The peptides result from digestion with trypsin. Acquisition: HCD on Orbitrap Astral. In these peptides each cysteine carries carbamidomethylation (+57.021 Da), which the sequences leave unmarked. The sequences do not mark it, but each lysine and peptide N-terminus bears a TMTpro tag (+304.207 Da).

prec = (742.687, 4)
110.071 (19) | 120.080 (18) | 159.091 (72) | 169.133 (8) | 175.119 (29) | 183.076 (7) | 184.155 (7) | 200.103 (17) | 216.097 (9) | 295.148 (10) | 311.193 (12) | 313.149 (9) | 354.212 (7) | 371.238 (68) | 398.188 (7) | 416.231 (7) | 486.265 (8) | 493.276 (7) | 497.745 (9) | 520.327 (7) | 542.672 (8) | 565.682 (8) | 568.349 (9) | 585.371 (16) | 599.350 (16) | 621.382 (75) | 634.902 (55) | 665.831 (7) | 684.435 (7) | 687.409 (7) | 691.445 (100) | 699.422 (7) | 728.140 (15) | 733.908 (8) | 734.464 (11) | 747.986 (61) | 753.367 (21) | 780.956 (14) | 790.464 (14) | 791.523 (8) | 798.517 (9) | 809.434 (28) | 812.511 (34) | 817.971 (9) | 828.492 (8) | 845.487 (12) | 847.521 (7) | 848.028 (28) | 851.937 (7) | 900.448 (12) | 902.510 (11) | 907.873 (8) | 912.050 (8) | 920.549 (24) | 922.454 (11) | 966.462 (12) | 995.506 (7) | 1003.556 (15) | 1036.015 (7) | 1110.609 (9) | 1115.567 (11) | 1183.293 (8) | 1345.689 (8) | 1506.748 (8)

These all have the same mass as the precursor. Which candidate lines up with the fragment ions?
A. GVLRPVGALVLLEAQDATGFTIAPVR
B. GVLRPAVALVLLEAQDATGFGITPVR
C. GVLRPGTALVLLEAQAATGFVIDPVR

(C)

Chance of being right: 99%
Interpreted peaks:
691.445  b11^2+
371.238  y3
747.986  b12^2+
634.902  b10^2+
812.511  b13^2+
175.119  y1
848.028  b14^2+
120.080  Imm-F
200.103  int(AQ)
585.371  b9^2+
599.350  y5
1003.556  y9
845.487  y7
902.510  y8
1110.609  y22-18^2+
486.265  y4
912.050  b15^2+
493.276  y9-18^2+
354.212  y3-17